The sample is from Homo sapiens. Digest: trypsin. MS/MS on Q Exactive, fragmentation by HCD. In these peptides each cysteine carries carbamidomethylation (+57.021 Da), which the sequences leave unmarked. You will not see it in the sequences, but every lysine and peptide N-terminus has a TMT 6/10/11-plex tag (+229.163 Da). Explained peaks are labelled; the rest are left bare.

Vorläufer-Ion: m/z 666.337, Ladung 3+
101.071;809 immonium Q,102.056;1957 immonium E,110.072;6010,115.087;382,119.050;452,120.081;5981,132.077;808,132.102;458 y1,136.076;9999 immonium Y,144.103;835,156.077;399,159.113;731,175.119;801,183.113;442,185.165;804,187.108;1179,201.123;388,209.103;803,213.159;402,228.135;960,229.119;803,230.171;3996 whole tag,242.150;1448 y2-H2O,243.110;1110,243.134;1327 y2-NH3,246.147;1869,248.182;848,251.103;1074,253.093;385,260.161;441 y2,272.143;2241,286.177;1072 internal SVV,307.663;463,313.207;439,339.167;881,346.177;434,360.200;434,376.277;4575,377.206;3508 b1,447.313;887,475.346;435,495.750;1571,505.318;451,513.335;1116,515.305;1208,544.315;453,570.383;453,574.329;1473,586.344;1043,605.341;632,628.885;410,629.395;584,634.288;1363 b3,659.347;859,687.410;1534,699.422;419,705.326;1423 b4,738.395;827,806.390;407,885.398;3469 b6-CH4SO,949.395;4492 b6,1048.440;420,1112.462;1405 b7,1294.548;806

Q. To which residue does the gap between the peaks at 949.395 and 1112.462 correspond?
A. For a gap of 163.067, the match is tyrosine (Y), with residue mass 163.063.

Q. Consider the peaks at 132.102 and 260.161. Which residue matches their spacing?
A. Gap of 128.059 observed, consistent with residue mass 128.059 for glutamine (Q).

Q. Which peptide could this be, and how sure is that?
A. M[Oxidation]PCAEDYLSVVLNQL
Confidence: 99%

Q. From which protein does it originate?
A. Albumin (ALB, P02768), residues 470 to 484.

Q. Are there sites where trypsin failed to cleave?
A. Missed sites: 0.